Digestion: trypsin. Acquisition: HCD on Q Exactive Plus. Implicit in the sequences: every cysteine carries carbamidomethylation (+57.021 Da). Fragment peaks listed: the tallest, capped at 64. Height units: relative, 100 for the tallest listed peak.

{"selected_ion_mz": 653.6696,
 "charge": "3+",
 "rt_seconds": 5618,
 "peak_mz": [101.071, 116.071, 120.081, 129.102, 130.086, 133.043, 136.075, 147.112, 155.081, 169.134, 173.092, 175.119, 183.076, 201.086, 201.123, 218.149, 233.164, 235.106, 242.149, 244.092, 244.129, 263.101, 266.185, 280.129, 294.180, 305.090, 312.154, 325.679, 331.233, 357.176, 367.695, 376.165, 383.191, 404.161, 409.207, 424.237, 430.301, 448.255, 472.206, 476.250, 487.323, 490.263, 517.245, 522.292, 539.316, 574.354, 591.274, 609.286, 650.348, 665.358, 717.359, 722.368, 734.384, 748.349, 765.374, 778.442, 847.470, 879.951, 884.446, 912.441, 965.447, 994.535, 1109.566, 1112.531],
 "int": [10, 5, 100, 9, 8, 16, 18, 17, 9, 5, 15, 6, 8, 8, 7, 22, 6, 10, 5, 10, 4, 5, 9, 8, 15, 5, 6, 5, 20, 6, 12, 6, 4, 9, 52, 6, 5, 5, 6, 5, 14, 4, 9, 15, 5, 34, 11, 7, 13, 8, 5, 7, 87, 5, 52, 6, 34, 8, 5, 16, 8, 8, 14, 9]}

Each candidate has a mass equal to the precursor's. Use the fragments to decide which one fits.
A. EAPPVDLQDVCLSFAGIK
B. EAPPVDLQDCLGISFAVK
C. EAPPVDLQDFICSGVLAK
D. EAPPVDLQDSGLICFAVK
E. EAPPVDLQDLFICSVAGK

Choice C (EAPPVDLQDFICSGVLAK).

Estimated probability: 99%
Assigned peaks: immonium Q (101.07); immonium F (120.08); y1-H2O (129.10); y1-NH3 (130.09); immonium C(cam) (133.04); y1 (147.11); a2 (173.09); b2-H2O (183.08); b2 (201.09); y2-NH3 (201.12); y2 (218.15); int DF-CO (235.11); int LQ (242.15); int QD (244.09); int SGV (244.13); int DF (263.10); b3-H2O (280.13); int PPV (294.18); int CSG (305.09); int PVD (312.15); y3 (331.23); int DLQ (357.18); y7++ (367.70); int CSGV (404.16); int PPVD (409.21); y8++ (424.24); y4 (430.30); b5-H2O (476.25); y5 (487.32); int PPVDL (522.29); y6 (574.35); b6-H2O (591.27); b6 (609.29); int PPVDLQ (650.35); y7-NH3 (717.36); b7 (722.37); y7 (734.38); y8 (847.47); y16++ (879.95); b9 (965.45); y9 (994.54); y10 (1109.57); b10 (1112.53)